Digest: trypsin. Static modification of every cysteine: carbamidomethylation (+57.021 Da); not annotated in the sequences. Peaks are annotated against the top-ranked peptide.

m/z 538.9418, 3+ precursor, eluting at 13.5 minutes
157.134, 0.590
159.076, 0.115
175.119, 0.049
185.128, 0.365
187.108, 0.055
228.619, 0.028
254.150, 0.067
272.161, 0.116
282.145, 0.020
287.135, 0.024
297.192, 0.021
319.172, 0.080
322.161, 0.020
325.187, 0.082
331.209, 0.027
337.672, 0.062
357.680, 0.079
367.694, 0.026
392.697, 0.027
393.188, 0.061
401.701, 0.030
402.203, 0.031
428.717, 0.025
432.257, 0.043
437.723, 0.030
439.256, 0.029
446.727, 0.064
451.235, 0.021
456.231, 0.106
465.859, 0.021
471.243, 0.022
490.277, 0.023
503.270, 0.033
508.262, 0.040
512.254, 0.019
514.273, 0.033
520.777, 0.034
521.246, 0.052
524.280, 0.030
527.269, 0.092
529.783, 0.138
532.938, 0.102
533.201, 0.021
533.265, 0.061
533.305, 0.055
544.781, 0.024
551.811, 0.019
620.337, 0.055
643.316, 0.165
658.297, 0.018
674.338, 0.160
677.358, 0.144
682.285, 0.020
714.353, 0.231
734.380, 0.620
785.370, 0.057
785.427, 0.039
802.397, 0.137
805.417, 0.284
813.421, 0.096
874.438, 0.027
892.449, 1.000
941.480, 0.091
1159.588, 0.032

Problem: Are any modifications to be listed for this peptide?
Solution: Modifications to report: none.

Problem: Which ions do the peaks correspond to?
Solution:
714.353 b7
643.316 b6
674.338 y6
802.397 y7
456.231 y4
532.938 prec-H2O³⁺
813.421 b8
527.269 y5
941.480 b9
319.172 y3
357.680 b7²⁺
337.672 y6²⁺
533.265 prec-NH3³⁺
393.188 y7-NH3²⁺
785.370 y7-NH3
175.119 y1
785.427 a8
514.273 b5
1159.588 b11
401.701 y7²⁺
228.619 y4²⁺
392.697 y7-H2O²⁺
544.781 b10²⁺
287.135 internal GQT
471.243 b9²⁺
451.235 y8²⁺
322.161 b6²⁺

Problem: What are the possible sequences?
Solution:
1) RGQTAEAVQFAHGSR, 0.99

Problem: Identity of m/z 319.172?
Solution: m/z 319.172, ion y3, the last 3 residues (GSR), charge 1+.

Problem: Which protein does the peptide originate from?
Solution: Eukaryotic translation initiation factor 2A (TGME49_204160, S8GDZ2), residues 1301 to 1315.

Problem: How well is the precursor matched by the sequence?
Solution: The computed m/z is 538.9414; the error is therefore +0.8 ppm.

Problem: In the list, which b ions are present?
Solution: b5, b6, b7, b8, b9, b10 and b11.